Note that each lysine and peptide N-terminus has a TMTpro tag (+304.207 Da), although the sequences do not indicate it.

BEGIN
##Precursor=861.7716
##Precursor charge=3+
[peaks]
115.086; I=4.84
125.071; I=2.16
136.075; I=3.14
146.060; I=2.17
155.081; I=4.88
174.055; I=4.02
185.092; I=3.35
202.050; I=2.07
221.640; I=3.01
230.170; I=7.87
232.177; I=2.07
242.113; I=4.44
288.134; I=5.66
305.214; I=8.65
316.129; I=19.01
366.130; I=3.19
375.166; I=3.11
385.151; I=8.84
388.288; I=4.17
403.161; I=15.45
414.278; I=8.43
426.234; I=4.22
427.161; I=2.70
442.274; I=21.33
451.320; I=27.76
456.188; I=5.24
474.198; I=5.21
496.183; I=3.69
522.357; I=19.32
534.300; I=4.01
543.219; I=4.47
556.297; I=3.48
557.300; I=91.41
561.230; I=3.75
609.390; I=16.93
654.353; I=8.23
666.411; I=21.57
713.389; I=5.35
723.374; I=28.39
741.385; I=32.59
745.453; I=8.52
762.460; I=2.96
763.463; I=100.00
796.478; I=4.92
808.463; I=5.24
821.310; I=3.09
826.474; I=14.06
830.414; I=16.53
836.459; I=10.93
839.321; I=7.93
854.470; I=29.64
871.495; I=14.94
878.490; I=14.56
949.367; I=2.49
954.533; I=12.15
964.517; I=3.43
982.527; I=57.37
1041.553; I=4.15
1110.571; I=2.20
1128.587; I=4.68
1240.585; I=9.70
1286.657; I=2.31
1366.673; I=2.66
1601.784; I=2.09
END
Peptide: HDPSLQPW[+31.9898]SASYDPGSAK
Match confidence: very likely
Elemental formula: C102[13C]14H173N25[15N]4O37
Precursor mass error: +1.2 ppm
Explained intensity: 84%
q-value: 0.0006
Protein: Carbonic anhydrase 3 (Ca3, P16015)
Protein's organism: Mus musculus
Order not fixed by the main ion series: P7-W8, S9-A10
Peak annotations: immonium Y at 136.075; int. PG at 155.081; int. PS at 185.092; b1(2+) at 221.640; int. PGS at 242.113; int. PW[+31.9898]-CO at 288.134; cleaved tag at 305.214; int. PW[+31.9898] at 316.129; int. SYD at 366.130; int. PW[+31.9898]S-H2O at 385.151; int. PW[+31.9898]S at 403.161; a1 at 414.278; int. PSLQ at 426.234; b1 at 442.274; y1 at 451.320; int. PW[+31.9898]SA at 474.198; y2 at 522.357; b2 at 557.300; int. PW[+31.9898]SAS at 561.230; y3 at 609.390; b3 at 654.353; y4 at 666.411; a4 at 713.389; b4-H2O at 723.374; b4 at 741.385; y5-H2O at 745.453; y5 at 763.463; a5 at 826.474; b5-H2O at 836.459; b5 at 854.470; y6 at 878.490; a6 at 954.533; b6-H2O at 964.517; b6 at 982.527; y7 at 1041.553; y8-H2O at 1110.571; y8 at 1128.587; y10 at 1286.657; b9-H2O at 1366.673; y12 at 1601.784

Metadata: In terms of species, the sample is from Mus musculus. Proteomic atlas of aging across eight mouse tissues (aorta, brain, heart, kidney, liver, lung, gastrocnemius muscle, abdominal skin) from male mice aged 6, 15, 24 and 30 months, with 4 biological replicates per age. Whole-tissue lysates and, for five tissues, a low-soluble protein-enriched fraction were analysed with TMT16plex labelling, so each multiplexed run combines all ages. Sample details: strain: C57BL/6J; genotype: wild type; mixed in run: ages 6, 15, 24 and 30 months. Proteins were subjected to digestion with trypsin. The instrument used was Orbitrap Fusion Lumos.